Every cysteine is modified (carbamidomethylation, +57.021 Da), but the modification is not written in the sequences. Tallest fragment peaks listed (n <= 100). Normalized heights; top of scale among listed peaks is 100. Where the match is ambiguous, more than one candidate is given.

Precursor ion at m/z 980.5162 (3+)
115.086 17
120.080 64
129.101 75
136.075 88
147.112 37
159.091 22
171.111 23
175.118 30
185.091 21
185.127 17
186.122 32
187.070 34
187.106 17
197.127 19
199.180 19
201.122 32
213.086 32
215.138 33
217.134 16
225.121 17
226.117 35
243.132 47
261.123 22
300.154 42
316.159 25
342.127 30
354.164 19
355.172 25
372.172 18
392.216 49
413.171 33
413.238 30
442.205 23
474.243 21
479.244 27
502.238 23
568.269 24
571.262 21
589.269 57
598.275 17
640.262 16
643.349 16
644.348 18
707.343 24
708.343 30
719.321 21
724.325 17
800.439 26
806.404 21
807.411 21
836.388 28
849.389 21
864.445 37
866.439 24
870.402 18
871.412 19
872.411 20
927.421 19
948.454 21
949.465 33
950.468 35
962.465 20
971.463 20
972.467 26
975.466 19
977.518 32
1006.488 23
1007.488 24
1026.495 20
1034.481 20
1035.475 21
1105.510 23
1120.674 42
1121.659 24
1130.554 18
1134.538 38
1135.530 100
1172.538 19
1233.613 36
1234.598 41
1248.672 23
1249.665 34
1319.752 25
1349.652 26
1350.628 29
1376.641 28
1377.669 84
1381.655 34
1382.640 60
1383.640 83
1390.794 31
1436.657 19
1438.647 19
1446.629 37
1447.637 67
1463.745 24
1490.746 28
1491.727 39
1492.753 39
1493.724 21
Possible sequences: {"SVGKVDEAYDAVSDIAAQGGTILFVGTKK": "good"}
Formula: C130H211N33O44
Theoretical neutral mass: 2938.5288 Da
Mass error: -0.7 ppm
Intensity explained: 22%
Bond coverage: 9 of 28
Neutral mass: 2938.527 Da
Stretches of unproven order: S1-V2, G3-Y9, D10-A11, S13-D14, A17-Q18, G19-K28
Interpreted peaks: [(120.080, "Imm-F"), (129.101, "y1-H2O"), (136.075, "Imm-Y"), (147.112, "y1"), (187.106, "b2"), (226.117, "b3-H2O"), (568.269, "b11++"), (949.465, "b9"), (950.468, "b9 iso1"), (1120.674, "y11"), (1135.530, "b11"), (1234.598, "b12"), (1319.752, "y13"), (1390.794, "y14"), (1436.657, "b14")]

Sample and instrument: Conditions of this sample: organism: human gut metagenome; material: feces (ex vivo cultured gut microbiota). The proteins underwent trypsin digestion. For these measurements the instrument was Orbitrap Exploris 480 and fragmentation was done by HCD.